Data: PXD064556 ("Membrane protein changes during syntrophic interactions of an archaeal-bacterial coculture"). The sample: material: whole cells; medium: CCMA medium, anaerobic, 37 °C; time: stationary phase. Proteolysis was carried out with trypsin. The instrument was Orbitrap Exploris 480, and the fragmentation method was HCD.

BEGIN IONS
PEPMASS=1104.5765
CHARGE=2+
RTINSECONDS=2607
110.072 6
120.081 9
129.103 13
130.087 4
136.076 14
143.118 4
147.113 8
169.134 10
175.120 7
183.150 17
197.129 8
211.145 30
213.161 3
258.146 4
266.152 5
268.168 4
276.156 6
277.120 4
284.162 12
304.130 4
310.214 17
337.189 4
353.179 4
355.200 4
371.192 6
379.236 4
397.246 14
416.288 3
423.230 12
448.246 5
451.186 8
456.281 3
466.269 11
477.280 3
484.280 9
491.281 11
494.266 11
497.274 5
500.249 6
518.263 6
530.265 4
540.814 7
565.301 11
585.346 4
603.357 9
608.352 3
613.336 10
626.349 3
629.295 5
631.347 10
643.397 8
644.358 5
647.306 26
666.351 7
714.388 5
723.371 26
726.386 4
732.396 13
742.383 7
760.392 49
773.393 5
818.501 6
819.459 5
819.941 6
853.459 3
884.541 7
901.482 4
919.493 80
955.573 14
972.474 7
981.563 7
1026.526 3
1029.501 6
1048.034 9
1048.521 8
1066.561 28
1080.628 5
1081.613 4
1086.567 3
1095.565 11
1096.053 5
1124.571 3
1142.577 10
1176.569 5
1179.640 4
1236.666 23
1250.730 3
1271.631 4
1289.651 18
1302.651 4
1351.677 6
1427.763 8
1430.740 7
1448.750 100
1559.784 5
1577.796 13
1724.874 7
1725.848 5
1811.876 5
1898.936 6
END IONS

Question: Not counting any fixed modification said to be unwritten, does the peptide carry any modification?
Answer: No, there is none to report.

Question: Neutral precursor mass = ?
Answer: Applying (m/z − 1.00728) × 2 yields 2207.138 Da.

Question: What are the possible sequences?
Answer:
  LPVSSFEPDGLFPVGTAAFEK (firm, 99%)

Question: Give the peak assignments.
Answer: {"imm. F": 120.08, "y1-H2O+": 129.10, "y1-NH3+": 130.09, "y1+": 147.11, "int(PV-CO)": 169.13, "a2+": 183.15, "int(PV)": 197.13, "b2+": 211.15, "y2-H2O+": 258.15, "int(PVS-H2O)": 266.15, "y2+": 276.16, "int(FE)": 277.12, "int(PVS)": 284.16, "b3+": 310.21, "int(PVGT)": 355.20, "int(PVSS)": 371.19, "b4-H2O+": 379.24, "b4+": 397.25, "y3+": 423.23, "int(SSFE)": 451.19, "a5+": 456.28, "b5-H2O+": 466.27, "b5+": 484.28, "y4+": 494.27, "int(PVGTAA)": 497.27, "int(PVSSF)": 518.26, "int(PDGLF)": 530.27, "y5+": 565.30, "a6+": 603.36, "b6-H2O+": 613.34, "b6+": 631.35, "int(PVSSFE)": 647.31, "y6+": 666.35, "y7+": 723.37, "a7+": 732.40, "b7-H2O+": 742.38, "b7+": 760.39, "y9-H2O+": 901.48, "y9+": 919.49, "b9+": 972.47, "b10+": 1029.50, "y20++": 1048.03, "y10+": 1066.56, "prec-H2O++": 1095.57, "prec-NH3++": 1096.05, "b11-H2O+": 1124.57, "b11+": 1142.58, "y11+": 1179.64, "y12+": 1236.67, "b12-H2O+": 1271.63, "b12+": 1289.65, "y13+": 1351.68, "y14-H2O+": 1430.74, "y14+": 1448.75, "y15-H2O+": 1559.78, "y15+": 1577.80, "y16+": 1724.87, "y17+": 1811.88, "y18+": 1898.94}

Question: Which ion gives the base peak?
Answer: The m/z 1448.750 peak is y14+, meaning the last 14 residues (PDGLFPVGTAAFEK), charge 1+.